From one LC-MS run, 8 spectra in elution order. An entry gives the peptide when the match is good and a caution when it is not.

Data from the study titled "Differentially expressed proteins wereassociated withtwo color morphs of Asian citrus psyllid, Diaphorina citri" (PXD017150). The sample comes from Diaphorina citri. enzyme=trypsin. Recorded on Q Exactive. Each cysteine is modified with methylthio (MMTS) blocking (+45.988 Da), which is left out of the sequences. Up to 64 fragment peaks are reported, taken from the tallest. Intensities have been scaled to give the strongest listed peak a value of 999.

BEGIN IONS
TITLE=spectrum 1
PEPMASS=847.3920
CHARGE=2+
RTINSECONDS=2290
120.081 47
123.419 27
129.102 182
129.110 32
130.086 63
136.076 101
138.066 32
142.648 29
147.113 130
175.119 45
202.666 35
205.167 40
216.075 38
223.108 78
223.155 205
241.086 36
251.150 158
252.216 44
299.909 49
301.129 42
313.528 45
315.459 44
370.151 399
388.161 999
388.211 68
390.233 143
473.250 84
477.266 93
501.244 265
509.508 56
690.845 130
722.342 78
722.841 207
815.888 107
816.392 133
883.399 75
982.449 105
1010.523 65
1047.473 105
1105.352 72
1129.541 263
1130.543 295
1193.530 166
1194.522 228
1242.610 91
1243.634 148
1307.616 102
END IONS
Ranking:
1. SYHIFYQM(+15.99)MSGSVK (favoured)
2. SYHIFYQMM(+15.99)SGSVK (outside chance)
Too few site-determining ions to place the modification firmly.
Assignments (first sequence):
| m/z | ion |
|---|---|
| 120.081 | imm F |
| 129.102 | y_1-H2O |
| 130.086 | y_1-NH3 |
| 136.076 | imm Y |
| 147.113 | y_1 |
| 223.108 | a_2 |
| 223.155 | internal-HI-CO |
| 251.150 | internal-HI |
| 301.129 | internal-YH |
| 370.151 | b_3-H2O |
| 388.161 | b_3 |
| 390.233 | y_4 |
| 473.250 | a_4 |
| 477.266 | y_5 |
| 501.244 | b_4 |
| 722.342 | y_12++ |
| 883.399 | y_8 |
| 1193.530 | y_10 |
| 1242.610 | y_11-CH4SO |

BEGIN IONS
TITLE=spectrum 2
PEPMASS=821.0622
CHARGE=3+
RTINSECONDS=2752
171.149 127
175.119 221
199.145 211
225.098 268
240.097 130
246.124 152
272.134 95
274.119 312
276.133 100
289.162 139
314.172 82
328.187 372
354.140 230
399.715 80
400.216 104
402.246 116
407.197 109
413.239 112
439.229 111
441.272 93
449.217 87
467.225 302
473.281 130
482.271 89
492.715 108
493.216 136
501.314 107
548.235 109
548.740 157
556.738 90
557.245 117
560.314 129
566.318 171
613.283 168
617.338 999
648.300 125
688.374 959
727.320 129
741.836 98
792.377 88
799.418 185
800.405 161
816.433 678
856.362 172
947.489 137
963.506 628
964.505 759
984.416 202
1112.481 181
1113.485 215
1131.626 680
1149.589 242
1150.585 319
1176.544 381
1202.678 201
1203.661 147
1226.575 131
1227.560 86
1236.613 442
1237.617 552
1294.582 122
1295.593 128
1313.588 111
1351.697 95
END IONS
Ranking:
1. LNHTM(+15.99)NEQQISWFQAGSALNR (secure)
Assignments:
| m/z | ion |
|---|---|
| 175.119 | y_1 |
| 246.124 | internal-SW-CO |
| 272.134 | y_2-NH3 |
| 274.119 | internal-SW |
| 276.133 | internal-FQ |
| 289.162 | y_2 |
| 399.715 | y_8-H2O++ |
| 402.246 | y_3 |
| 449.217 | b_4-NH3 |
| 473.281 | y_4 |
| 492.715 | b_8++ |
| 548.235 | b_9-NH3++ |
| 556.738 | b_9++ |
| 557.245 | b_9++ isotope |
| 560.314 | y_5 |
| 613.283 | b_5 |
| 617.338 | y_6 |
| 688.374 | y_7 |
| 727.320 | b_6 |
| 816.433 | y_8 |
| 856.362 | b_7 |
| 963.506 | y_9 |
| 964.505 | y_9 isotope |
| 984.416 | b_8 |
| 1112.481 | b_9 |
| 1113.485 | b_9 isotope |
| 1149.589 | y_10 |
| 1150.585 | y_10 isotope |
| 1236.613 | y_11 |
| 1237.617 | y_11 isotope |
| 1294.582 | b_11-H2O |
| 1295.593 | b_11-H2O isotope |

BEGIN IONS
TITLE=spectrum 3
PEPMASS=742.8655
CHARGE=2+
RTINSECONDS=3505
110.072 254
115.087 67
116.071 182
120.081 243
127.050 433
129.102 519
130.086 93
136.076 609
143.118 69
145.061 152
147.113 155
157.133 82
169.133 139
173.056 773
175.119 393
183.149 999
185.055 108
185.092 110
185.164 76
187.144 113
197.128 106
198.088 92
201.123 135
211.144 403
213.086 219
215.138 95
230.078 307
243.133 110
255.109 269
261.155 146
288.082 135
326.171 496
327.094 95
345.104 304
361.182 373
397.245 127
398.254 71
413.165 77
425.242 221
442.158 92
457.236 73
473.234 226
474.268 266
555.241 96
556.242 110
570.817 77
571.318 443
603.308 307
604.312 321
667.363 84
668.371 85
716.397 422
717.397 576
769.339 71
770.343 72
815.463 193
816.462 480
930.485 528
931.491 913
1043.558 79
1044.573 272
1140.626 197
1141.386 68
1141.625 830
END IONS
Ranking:
1. GDGDPIDVLEIGER (secure)
Assignments:
| m/z | ion |
|---|---|
| 145.061 | a_2 |
| 173.056 | b_2 |
| 175.119 | y_1 |
| 230.078 | b_3 |
| 288.082 | internal-DGD |
| 326.171 | internal-DPI |
| 327.094 | b_4-H2O |
| 345.104 | b_4 |
| 361.182 | y_3 |
| 425.242 | internal-PIDV |
| 442.158 | b_5 |
| 457.236 | y_4-NH3 |
| 474.268 | y_4 |
| 555.241 | b_6 |
| 570.817 | y_10++ |
| 603.308 | y_5 |
| 667.363 | internal-PIDVLE |
| 716.397 | y_6 |
| 769.339 | b_8 |
| 815.463 | y_7 |
| 930.485 | y_8 |
| 1140.626 | y_10 |

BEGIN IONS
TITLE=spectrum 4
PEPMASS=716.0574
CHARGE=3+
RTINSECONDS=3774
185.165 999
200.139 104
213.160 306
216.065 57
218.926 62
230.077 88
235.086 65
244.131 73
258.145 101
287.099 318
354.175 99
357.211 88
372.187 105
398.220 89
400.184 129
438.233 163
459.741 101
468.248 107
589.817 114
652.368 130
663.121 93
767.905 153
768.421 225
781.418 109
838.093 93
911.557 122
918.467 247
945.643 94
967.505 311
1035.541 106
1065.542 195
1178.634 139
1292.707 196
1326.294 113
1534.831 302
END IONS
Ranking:
1. VIGDNISGVILFHETLYQK (probable)
Assignments:
| m/z | ion |
|---|---|
| 185.165 | a_2 |
| 213.160 | b_2 |
| 230.077 | internal-DN |
| 244.131 | internal-SGV |
| 258.145 | y_2-NH3 |
| 287.099 | internal-GDN |
| 372.187 | internal-NISG |
| 398.220 | internal-LFH |
| 400.184 | internal-IGDN |
| 438.233 | y_3 |
| 459.741 | y_7++ |
| 589.817 | y_9++ |
| 652.368 | y_5 |
| 767.905 | y_13++ |
| 781.418 | y_6 |
| 918.467 | y_7 |
| 967.505 | y_17++ |
| 1065.542 | y_8 |
| 1178.634 | y_9 |
| 1534.831 | y_13 |

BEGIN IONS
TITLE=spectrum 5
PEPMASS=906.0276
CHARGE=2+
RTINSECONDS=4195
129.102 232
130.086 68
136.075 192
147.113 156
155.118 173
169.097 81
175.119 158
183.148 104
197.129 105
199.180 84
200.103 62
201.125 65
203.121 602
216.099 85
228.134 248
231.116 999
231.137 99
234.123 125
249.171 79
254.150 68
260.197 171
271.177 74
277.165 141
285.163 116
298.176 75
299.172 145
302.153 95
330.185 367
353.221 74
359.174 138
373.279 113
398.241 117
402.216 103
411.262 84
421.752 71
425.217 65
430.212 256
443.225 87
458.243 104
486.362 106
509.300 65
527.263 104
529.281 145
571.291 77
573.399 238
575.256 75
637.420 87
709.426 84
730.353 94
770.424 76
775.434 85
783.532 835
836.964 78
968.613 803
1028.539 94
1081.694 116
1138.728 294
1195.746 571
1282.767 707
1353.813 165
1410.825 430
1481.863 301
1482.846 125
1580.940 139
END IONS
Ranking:
1. VMVAGASGGIGQPLSLLLK (secure)
Assignments:
| m/z | ion |
|---|---|
| 129.102 | y_1-H2O |
| 130.086 | y_1-NH3 |
| 147.113 | y_1 |
| 200.103 | internal-AGA |
| 201.125 | internal-LS |
| 203.121 | a_2 |
| 216.099 | internal-GAS |
| 228.134 | internal-VAG |
| 231.116 | b_2 |
| 260.197 | y_2 |
| 298.176 | internal-PLS |
| 299.172 | internal-IGQ |
| 302.153 | internal-MVA |
| 330.185 | b_3 |
| 359.174 | internal-MVAG |
| 373.279 | y_3 |
| 411.262 | internal-PLSL |
| 458.243 | b_5 |
| 486.362 | y_4 |
| 529.281 | b_6 |
| 573.399 | y_5 |
| 730.353 | b_9 |
| 783.532 | y_7 |
| 968.613 | y_9 |
| 1081.694 | y_10 |
| 1138.728 | y_11 |
| 1195.746 | y_12 |
| 1282.767 | y_13 |
| 1353.813 | y_14 |
| 1410.825 | y_15 |
| 1481.863 | y_16 |
| 1580.940 | y_17 |

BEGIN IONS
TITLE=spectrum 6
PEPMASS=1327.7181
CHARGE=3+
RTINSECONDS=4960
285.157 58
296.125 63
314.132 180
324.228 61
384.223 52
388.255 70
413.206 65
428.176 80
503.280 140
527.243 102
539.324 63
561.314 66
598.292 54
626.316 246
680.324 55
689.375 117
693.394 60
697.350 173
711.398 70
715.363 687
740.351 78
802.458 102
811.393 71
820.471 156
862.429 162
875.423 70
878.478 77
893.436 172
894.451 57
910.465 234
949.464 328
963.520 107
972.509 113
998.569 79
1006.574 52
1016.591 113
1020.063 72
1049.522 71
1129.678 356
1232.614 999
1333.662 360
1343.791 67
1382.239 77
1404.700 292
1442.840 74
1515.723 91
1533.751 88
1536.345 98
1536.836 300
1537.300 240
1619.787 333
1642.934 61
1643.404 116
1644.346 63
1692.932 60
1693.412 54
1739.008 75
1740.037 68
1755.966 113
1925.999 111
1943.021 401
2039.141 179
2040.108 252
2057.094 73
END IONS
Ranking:
1. GLNPTDVNVPVIGGHAGITIIPLISQATPSVSFPDDQLK (probable)
Assignments:
| m/z | ion |
|---|---|
| 285.157 | b_3 |
| 296.125 | internal-PTD-H2O |
| 314.132 | internal-PTD |
| 324.228 | internal-IIP |
| 388.255 | y_3 |
| 413.206 | internal-PTDV |
| 428.176 | internal-NPTD |
| 503.280 | y_4 |
| 527.243 | internal-PTDVN |
| 561.314 | internal-PVIGGH |
| 598.292 | b_6 |
| 626.316 | internal-PTDVNV |
| 680.324 | b_7-NH3 |
| 697.350 | b_7 |
| 715.363 | y_6 |
| 811.393 | b_8 |
| 862.429 | y_7 |
| 893.436 | b_9-NH3 |
| 910.465 | b_9 |
| 949.464 | y_8 |
| 963.520 | b_20++ |
| 1020.063 | b_21++ |
| 1232.614 | y_11 |
| 1333.662 | y_12 |
| 1404.700 | y_13 |
| 1515.723 | y_14-NH3 |
| 1536.345 | y_30++ |
| 1536.836 | y_30++ isotope |
| 1619.787 | y_15 |
| 1925.999 | y_18-NH3 |
| 1943.021 | y_18 |
| 2039.141 | b_21 |

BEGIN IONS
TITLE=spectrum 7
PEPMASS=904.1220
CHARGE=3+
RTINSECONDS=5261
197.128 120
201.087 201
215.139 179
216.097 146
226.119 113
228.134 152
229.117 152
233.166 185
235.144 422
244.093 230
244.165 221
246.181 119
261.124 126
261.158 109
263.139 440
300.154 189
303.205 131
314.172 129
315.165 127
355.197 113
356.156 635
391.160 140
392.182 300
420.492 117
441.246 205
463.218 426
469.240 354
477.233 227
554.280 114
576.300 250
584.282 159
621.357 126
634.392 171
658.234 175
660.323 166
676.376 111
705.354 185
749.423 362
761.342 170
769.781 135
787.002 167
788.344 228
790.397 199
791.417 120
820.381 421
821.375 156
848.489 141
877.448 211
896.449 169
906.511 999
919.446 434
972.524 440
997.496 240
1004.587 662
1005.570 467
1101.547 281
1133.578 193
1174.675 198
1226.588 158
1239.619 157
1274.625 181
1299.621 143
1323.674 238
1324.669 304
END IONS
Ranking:
1. YVEAIEDVPSGNICGLVGVDQFLVK (secure)
Assignments:
| m/z | ion |
|---|---|
| 235.144 | a_2 |
| 246.181 | y_2 |
| 263.139 | b_2 |
| 300.154 | internal-VEA |
| 314.172 | internal-EAI |
| 356.156 | internal-PSGN |
| 391.160 | internal-DQF |
| 392.182 | b_3 |
| 463.218 | b_4 |
| 469.240 | internal-PSGNI |
| 576.300 | b_5 |
| 634.392 | y_5 |
| 705.354 | b_6 |
| 749.423 | y_6 |
| 820.381 | b_7 |
| 848.489 | y_7 |
| 896.449 | y_17++ |
| 919.446 | b_8 |
| 1004.587 | y_9 |
| 1174.675 | y_11 |
| 1323.674 | y_12 |
| 1324.669 | y_12 isotope |

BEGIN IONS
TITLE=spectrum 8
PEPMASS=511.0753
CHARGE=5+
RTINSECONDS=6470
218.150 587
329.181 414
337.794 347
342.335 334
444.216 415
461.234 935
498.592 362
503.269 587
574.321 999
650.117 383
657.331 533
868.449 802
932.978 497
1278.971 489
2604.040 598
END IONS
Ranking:
1. RKLEGELQTLHSDLDELLNEAK (probable)
Assignments:
| m/z | ion |
|---|---|
| 218.150 | y_2 |
| 329.181 | y_3-H2O |
| 444.216 | y_4-NH3 |
| 461.234 | y_4 |
| 503.269 | b_13+++ |
| 574.321 | y_5 |
| 868.449 | b_15++ |
| 932.978 | b_16++ |